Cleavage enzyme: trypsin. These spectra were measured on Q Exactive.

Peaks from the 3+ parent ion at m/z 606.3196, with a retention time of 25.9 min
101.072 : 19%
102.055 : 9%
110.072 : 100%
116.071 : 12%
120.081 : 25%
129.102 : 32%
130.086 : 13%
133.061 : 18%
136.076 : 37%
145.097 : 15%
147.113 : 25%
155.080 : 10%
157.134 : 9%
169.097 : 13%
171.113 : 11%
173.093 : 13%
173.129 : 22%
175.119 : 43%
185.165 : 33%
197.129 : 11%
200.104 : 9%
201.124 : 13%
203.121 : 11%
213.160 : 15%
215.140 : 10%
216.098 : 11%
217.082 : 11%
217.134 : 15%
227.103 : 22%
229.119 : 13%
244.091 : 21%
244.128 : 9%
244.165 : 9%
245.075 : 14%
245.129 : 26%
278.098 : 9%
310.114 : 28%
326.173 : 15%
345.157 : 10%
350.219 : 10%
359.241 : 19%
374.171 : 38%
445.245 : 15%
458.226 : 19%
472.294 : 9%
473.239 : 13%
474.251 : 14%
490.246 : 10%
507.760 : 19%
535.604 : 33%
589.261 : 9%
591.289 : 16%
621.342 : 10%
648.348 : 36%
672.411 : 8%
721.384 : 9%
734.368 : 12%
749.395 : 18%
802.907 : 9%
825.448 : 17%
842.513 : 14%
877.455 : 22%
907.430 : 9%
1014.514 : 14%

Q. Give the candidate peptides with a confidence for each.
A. IVHGDPALHQQFDAIR [confident]

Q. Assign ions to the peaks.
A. 101.07 [Imm-Q], 110.07 [Imm-H], 120.08 [Imm-F], 175.12 [y1], 185.17 [a2], 213.16 [b2], 310.11 [HGD internal], 350.22 [b3], 359.24 [y3], 507.76 [y8^2], 535.60 [y14^3], 621.34 [y5], 648.35 [y11^2], 734.37 [y13^2], 749.40 [y6], 802.91 [y14^2], 877.46 [y7], 1014.51 [y8]